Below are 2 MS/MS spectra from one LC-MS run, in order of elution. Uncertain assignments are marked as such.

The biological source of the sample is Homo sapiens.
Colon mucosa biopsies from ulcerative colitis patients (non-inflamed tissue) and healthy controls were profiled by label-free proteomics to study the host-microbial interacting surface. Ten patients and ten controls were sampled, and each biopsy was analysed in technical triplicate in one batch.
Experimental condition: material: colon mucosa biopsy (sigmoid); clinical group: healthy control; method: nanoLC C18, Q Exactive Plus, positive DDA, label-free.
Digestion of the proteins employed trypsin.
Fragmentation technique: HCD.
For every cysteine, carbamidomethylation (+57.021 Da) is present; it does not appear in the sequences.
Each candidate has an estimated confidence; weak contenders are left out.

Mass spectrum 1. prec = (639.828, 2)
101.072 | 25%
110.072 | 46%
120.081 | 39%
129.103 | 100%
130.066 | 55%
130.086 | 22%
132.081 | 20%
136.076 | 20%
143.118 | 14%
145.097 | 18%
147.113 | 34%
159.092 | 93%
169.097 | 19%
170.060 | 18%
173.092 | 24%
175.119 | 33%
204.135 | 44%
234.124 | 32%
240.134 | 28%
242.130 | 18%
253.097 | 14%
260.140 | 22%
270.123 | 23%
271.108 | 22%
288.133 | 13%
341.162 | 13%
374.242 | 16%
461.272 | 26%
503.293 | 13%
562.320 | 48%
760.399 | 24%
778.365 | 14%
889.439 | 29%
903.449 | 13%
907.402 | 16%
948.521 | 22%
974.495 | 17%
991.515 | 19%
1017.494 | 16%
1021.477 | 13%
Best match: WTASN[+0.9840]RTSGLGK, 0.60 or WTASNR[+0.9840]TSGLGK, 0.35
Protein's organism: Homo sapiens
Fragment annotation under the best match:
147.113 → y1
204.135 → y2
374.242 → y4
461.272 → y5
562.320 → y6
991.515 → y10
288.133 → b2
129.103 → y1-H2O
130.086 → y1-NH3
903.449 → y9-NH3
974.495 → y10-NH3
270.123 → b2-H2O
341.162 → b3-H2O
260.140 → a2
159.092 → Imm-W

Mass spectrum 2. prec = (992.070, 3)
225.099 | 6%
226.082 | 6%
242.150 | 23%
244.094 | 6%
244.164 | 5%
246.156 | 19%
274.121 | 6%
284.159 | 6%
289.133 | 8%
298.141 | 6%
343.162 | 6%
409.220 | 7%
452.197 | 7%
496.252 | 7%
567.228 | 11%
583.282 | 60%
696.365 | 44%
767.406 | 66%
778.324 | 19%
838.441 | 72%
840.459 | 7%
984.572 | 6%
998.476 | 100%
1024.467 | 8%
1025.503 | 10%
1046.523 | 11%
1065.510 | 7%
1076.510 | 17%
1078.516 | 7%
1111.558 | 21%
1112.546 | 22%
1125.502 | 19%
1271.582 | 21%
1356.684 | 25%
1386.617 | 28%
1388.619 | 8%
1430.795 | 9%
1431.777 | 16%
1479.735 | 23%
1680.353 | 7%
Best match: CKYDTCNCQNNEDCLCAALSSYAR via the M+1 peak, 0.80 or none of these, 0.20
Fragment annotation:
246.156 → y2
409.220 → y3
496.252 → y4
583.282 → y5
696.365 → y6
767.406 → y7
838.441 → y8
998.476 → y9
1111.558 → y10
1271.582 → y11
1386.617 → y12
289.133 → b2
452.197 → b3
567.228 → b4
226.082 → internal NE-H2O
244.094 → internal NE
274.121 → internal CL